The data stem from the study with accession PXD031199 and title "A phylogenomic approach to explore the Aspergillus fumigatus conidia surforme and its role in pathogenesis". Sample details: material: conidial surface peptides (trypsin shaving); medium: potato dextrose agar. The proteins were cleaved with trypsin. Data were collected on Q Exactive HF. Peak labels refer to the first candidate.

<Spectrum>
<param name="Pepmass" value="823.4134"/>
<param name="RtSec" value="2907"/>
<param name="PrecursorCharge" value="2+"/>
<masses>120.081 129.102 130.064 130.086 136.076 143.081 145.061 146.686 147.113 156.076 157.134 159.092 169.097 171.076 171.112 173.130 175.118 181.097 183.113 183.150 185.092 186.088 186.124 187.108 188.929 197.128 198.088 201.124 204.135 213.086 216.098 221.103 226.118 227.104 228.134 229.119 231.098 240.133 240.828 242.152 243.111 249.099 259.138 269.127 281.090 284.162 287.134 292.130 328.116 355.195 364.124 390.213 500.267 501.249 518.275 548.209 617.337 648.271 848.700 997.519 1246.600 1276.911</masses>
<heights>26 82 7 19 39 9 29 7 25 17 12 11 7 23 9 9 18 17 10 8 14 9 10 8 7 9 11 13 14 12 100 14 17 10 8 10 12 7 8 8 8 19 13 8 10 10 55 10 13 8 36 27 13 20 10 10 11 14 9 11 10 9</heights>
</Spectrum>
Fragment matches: 147.113 y1, 204.135 y2, 390.213 y3, 518.275 y4, 617.337 y5, 1246.600 y11, 145.061 b2, 216.098 b3, 287.134 b4, 129.102 y1-18, 130.086 y1-17, 186.124 y2-18, 187.108 y2-17, 501.249 y4-17, 198.088 b3-18, 269.127 b4-18, 259.138 a4, 159.092 immonium W
Peptide matches: {"SGAAITENGDLVQWGK": "99%"}
Chemical formula: C71H112N20O25
Intensity explained: 45%
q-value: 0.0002